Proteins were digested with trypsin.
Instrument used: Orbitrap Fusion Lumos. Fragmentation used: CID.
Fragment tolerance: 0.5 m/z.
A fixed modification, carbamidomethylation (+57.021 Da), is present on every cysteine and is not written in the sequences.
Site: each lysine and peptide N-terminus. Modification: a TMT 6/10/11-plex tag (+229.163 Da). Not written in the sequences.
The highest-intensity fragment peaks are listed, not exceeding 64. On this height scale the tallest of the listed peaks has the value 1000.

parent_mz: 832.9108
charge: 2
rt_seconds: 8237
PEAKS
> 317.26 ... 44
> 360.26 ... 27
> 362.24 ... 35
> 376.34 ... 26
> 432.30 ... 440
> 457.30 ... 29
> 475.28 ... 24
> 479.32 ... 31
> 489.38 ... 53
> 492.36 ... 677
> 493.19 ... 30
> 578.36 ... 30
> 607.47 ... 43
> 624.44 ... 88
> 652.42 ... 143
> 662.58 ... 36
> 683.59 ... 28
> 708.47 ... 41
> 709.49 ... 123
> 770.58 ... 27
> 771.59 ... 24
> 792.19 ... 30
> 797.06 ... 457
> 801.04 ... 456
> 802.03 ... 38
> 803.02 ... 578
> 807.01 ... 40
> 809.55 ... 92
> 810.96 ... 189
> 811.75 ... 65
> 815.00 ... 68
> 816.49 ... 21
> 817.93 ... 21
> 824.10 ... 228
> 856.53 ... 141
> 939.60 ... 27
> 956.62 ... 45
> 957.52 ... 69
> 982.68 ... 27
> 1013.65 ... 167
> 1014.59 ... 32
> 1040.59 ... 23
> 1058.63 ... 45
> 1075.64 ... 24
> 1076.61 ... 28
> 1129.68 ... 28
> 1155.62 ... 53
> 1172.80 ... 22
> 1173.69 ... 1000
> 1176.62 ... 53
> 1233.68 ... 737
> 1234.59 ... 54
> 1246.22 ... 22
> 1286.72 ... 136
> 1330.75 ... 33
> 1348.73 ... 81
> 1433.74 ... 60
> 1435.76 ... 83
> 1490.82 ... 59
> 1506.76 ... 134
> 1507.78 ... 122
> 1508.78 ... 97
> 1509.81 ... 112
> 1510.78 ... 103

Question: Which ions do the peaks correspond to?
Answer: y4 492.36 | y5 +D 607.47 | y6 +T 708.47 | y7 +T 809.55 | y8 +F 956.62 | y9 +G 1013.65 | y10 +Y 1176.62 | y11 +G 1233.68 | y12 +D 1348.73 | b1 +S 317.26 | b2 +D 432.30 | b3 +G 489.38 | b4 +Y 652.42 | b5 +G 709.49 | b6 +F 856.53 | b7 +T 957.52 | b8 +T 1058.63 | b9 +D 1173.69 | b10 +L 1286.72 | b11 +F 1433.74 | b12 +G 1490.82 | y3-NH3 362.24 | y4-NH3 475.28 | y12-H2O 1330.75 | b8-H2O 1040.59 | b9-H2O 1155.62 | a4 624.44 | p-H2O^2 824.10 | y4 13C 493.19 | y9 13C 1014.59 | y11 13C 1234.59

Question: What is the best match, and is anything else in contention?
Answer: SDGYGFTTDLFGR (0.99)

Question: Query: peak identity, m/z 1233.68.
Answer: m/z: 1233.68 | Ion: y11 | Description: the last 11 residues (GYGFTTDLFGR), charge 1+